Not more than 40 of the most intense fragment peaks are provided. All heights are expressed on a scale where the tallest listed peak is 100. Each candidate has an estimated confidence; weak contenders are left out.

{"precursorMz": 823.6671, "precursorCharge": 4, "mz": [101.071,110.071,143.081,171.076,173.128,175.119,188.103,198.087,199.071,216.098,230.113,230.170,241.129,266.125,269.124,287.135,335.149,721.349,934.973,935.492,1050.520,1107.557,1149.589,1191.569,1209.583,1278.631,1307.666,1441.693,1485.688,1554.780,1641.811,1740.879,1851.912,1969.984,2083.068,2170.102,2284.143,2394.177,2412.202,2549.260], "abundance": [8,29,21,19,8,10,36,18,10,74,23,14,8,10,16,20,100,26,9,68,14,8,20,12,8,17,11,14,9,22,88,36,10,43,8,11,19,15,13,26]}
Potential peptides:
1) NTALETLHQNSITQVSIYEVDK(tmt)QDC(cam)R (confidence 99%)
Molecular formula: C136[13C]4H228N39[15N]O49S | Monoisotopic mass: 3290.6404 Da | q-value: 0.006 | Protein: Actin-related protein 2/3 complex subunit 1A (ARPC1A, Q92747) | Position in protein: 316-341 | Order not fixed by the main ion series: N1-T2, L4-L7, K22-D24
Peaks accounted for: 335.149 [y2]; 1641.811 [y11]; 216.098 [b2]; 935.492 [y5]; 1969.984 [y14]; 1740.879 [y12]; 188.103 [a2]; 110.071 [imm(H)]; 721.349 [y9++]; 2549.260 [y19]; 230.113 [internal-TQ]; 1554.780 [y10]; 287.135 [b3]; 1149.589 [y7]; 2284.143 [y17]; 198.087 [b2-H2O]; 1278.631 [y8]; 269.124 [b3-H2O]; 2394.177 [y18-H2O]; 230.170 [tag ion]; 1050.520 [y6]; 1441.693 [y9]; 2412.202 [y18]; 1191.569 [b11-H2O]; 2170.102 [y16]; 266.125 [internal-HQ]; 1851.912 [y13-NH3]; 199.071 [b2-NH3]; 175.119 [y1]; 934.973 [y13++]; 101.071 [imm(Q)]; 1209.583 [b11]; 2083.068 [y15]

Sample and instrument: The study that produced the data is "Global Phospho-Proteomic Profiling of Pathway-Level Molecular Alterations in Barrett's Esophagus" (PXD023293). In terms of species, the sample is from Homo sapiens. The sample: material: esophageal biopsy; multiplexed: Barrett's esophagus, paired adjacent normal and non-Barrett's control biopsies. The digest was prepared with trypsin. Acquisition was done on Q Exactive HF-X. Multiply charged fragments may be listed at their singly charged m/z, since the data were charge-deconvoluted.